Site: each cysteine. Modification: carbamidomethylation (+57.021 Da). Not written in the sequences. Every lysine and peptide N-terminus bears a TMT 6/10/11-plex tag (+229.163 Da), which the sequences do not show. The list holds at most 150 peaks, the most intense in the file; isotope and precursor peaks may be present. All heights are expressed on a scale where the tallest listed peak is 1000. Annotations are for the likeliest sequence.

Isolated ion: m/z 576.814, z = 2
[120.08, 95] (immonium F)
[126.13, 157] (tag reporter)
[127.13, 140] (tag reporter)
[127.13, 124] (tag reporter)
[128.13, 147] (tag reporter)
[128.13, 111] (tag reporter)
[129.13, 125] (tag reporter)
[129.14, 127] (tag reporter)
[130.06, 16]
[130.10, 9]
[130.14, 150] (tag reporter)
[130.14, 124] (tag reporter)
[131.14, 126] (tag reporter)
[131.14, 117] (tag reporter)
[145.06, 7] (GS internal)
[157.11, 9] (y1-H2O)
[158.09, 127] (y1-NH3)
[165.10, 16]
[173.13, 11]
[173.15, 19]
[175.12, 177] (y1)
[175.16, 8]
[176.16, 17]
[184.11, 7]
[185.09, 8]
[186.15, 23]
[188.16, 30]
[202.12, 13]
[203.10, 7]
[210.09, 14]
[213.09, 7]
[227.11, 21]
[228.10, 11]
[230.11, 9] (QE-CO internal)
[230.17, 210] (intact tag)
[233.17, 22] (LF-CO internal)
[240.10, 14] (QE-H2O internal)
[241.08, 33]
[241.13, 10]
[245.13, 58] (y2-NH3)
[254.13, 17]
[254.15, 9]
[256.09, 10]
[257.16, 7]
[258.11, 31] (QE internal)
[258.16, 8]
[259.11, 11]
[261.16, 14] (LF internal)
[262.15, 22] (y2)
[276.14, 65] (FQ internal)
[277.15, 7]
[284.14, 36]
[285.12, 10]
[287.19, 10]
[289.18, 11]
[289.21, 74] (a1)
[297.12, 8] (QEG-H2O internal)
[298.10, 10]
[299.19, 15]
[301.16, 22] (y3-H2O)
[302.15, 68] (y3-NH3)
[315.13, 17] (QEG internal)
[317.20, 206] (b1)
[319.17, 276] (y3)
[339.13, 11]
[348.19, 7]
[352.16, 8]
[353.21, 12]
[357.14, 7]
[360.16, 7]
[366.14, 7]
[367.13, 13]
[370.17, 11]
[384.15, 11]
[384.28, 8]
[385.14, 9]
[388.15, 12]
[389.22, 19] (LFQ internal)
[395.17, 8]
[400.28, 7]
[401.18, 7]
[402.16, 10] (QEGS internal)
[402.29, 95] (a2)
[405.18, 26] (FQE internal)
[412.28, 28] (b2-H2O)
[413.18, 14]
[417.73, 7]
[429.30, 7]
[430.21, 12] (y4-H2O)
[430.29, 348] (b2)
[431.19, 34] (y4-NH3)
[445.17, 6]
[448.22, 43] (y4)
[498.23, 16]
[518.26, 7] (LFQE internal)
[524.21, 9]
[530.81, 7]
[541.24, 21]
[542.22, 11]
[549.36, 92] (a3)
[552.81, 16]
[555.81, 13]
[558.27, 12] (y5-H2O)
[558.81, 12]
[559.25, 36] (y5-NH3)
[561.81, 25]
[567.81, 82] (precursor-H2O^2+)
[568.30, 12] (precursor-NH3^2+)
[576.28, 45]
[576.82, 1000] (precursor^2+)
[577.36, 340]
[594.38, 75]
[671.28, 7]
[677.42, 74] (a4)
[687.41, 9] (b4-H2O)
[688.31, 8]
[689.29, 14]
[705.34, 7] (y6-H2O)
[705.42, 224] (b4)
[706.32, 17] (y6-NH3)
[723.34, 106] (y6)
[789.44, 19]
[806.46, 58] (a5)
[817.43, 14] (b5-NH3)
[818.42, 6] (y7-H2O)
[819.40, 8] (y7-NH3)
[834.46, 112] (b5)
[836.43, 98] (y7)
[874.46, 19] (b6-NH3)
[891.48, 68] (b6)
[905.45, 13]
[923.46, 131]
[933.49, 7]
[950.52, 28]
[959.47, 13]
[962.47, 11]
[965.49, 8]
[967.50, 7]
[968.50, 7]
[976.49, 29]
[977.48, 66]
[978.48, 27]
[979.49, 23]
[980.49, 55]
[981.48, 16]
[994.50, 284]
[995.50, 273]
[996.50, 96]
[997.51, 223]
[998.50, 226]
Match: SLFQEGSR, high, 99%
Mods: only the fixed ones | Theoretical neutral mass: 1151.6138 Da | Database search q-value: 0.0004 | Protein: Vesicular inhibitory amino acid transporter (Slc32a1, O35458) | Location: 408-415 | Taxon: Rattus norvegicus | Precursor neutral mass: 1151.613 Da | Residues the ladder does not order: F3-Q4

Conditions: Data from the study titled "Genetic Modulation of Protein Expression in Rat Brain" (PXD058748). The sample material stems from Rattus norvegicus. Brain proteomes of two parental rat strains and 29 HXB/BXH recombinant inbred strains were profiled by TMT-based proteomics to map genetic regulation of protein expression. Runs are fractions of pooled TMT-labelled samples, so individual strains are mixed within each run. Conditions of this sample: material: whole brain. Enzymatic digestion was performed using trypsin. The measurements used Orbitrap Fusion as the mass spectrometer and HCD for fragmentation.